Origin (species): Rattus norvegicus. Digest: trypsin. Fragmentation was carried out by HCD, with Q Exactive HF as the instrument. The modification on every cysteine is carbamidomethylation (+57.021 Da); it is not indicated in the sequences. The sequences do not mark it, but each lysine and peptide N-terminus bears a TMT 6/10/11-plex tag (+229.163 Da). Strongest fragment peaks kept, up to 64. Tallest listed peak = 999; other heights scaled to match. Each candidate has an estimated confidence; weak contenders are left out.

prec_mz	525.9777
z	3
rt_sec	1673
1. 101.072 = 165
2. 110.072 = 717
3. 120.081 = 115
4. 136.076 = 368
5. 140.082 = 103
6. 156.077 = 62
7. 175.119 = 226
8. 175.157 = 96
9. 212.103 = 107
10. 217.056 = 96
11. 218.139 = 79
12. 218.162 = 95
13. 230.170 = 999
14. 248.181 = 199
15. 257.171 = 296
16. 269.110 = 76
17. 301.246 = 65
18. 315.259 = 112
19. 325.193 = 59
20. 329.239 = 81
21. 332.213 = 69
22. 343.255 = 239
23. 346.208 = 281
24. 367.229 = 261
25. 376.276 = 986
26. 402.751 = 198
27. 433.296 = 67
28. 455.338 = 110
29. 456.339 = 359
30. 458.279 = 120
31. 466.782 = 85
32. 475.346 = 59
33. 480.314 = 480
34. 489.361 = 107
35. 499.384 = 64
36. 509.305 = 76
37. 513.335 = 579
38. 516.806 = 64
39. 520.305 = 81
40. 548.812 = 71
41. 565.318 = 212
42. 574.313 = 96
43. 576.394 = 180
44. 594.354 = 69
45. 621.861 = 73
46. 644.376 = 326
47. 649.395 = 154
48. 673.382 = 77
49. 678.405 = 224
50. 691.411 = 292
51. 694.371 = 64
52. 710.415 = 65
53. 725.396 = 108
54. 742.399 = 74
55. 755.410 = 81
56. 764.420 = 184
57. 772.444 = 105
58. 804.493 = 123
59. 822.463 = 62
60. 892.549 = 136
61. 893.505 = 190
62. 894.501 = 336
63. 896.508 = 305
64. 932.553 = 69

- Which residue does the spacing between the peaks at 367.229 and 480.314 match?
  Observed difference: 113.085. Matching residue: leucine or isoleucine (L/I). Residue mass: 113.084.

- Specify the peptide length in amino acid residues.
  It contains 9 residues.

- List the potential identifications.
  HLPNLQMHK
Chance of being right: 0.99
Next best: -

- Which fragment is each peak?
  immonium Q 101.072
immonium H 110.072
int(PN) 212.103
cleaved tag 230.170
y2^2 257.171
b4^2 346.208
b1 367.229
y1 376.276
b5^2 402.751
b6^2 466.782
b2 480.314
y2 513.335
precursor-17^3 520.305
y7^2 548.812
y3 644.376
b4 691.411
y4-17 755.410
b5 804.493
b6 932.553

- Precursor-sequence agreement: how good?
  The theoretical value, m/z 525.9780, yields a relative error of -0.5 ppm.

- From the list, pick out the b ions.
  b1, b2, b4, b5 and b6.

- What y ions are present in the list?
  y1, y2, y3 and y7.

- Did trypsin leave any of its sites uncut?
  Missed cleavages: none.